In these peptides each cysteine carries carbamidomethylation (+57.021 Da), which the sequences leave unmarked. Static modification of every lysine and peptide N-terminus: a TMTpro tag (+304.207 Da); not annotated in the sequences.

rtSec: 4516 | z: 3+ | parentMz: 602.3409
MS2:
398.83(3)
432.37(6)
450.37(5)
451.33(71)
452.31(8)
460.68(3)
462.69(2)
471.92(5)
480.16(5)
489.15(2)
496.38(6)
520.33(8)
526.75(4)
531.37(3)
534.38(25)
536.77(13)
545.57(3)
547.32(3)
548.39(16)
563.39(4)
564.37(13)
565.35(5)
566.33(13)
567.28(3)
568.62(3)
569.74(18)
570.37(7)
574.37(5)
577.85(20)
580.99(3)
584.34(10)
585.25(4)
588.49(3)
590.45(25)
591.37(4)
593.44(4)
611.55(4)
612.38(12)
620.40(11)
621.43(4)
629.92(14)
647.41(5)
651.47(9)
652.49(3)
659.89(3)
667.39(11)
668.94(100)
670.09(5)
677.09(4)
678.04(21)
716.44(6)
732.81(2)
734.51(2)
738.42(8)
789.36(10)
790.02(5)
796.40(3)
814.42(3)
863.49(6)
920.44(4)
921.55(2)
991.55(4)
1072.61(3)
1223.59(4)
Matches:
1. GWVTDGFSSLK (0.99)
Theoretical neutral mass: 1804.0016 Da | Bond coverage: 8 of 10 | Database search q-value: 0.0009 | From protein: Apolipoprotein C-III (APOC3, P02656) | Residues: 61-71 | Protein's organism: Homo sapiens | Stretches of unproven order: G1-W2, T4-D5
Peak assignments: [(451.33, "y(1) +K"), (564.37, "y(2) +L"), (651.47, "y(3) +S"), (738.42, "y(4) +S"), (471.92, "y(6)^2 +GF"), (548.39, "b(2) +GW"), (647.41, "b(3) +V"), (863.49, "b(5) +TD"), (432.37, "b(5)^2"), (920.44, "b(6) +G"), (534.38, "b(7)^2 +F"), (577.85, "b(8)^2 +S"), (678.04, "b(10)^2 +SL"), (620.40, "y(9)-H2O^2"), (1223.59, "b(9)-H2O"), (612.38, "b(9)-H2O^2"), (668.94, "b(10)-H2O^2"), (520.33, "a(2) or y(7)-H2O^2"), (452.31, "y(1) 13C"), (565.35, "y(2) 13C"), (652.49, "y(3) 13C"), (921.55, "b(6) 13C")]

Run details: The sample is from Homo sapiens. Digestion enzyme: trypsin. Instrument and fragmentation method: Orbitrap Eclipse, CID. The fragment scans are low resolution (about ±0.5 m/z).